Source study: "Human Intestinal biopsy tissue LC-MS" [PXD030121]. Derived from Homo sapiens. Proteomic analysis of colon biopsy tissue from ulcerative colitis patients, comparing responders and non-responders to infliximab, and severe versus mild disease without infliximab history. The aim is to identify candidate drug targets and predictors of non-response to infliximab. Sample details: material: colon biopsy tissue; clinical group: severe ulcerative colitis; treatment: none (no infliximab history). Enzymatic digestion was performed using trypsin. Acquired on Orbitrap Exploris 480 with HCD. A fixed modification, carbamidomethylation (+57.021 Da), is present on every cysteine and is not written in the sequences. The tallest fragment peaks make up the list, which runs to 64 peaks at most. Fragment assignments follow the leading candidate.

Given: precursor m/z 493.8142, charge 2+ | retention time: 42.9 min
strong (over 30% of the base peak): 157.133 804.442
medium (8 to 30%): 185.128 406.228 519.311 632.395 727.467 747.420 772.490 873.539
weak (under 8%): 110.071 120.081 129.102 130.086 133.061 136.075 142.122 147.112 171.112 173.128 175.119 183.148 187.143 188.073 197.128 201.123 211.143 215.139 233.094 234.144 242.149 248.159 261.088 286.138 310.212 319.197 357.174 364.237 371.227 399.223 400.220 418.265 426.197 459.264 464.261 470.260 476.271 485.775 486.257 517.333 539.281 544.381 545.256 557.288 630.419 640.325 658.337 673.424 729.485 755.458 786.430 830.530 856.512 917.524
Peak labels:
147.112  y1 +K
544.381  y4 +K[+43.0058]II
673.424  y5 +E
772.490  y6 +V
873.539  y7 +T
215.139  b2 +IT
129.102  y1-H2O
130.086  y1-NH3
755.458  y6-NH3
856.512  y7-NH3
197.128  b2-H2O
187.143  a2
Leading candidate: ITVEK[+43.0058]IIK
Confidence in the match: 0.40
Measured neutral mass: 985.614 Da